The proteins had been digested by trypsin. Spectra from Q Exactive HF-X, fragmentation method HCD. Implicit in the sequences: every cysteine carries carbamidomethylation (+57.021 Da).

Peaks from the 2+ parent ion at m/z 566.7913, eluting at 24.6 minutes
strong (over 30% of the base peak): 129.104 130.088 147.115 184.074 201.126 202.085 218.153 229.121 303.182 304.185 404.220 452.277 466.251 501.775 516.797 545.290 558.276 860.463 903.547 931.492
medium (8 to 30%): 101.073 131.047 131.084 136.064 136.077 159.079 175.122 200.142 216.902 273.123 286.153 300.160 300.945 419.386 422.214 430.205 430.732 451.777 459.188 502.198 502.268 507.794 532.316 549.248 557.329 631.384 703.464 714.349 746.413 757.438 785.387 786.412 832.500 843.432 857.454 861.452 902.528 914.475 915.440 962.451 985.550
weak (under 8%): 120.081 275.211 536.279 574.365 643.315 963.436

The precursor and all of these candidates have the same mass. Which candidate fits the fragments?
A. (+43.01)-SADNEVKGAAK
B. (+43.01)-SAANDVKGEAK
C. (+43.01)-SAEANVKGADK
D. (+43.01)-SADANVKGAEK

B, i.e. (+43.01)-SAANDVKGEAK.

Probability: 0.90
Labelled peaks: 147.115 is y1 +K, 218.153 is y2 +A, 404.220 is y4 +GE, 532.316 is y5 +K, 631.384 is y6 +V, 746.413 is y7 +D, 860.463 is y8 +N, 430.732 is y8 2+, 931.492 is y9 +A, 466.251 is y9 2+, 501.775 is y10 2+ +A, 131.047 is b1 +(+43.01)-S, 202.085 is b2 +A, 273.123 is b3 +A, 502.198 is b5 +ND, 129.104 is y1-H2O, 130.088 is y1-NH3, 200.142 is y2-H2O, 201.126 is y2-NH3, 843.432 is y8-NH3, 914.475 is y9-NH3, 184.074 is b2-H2O, 558.276 is precursor-NH3 2+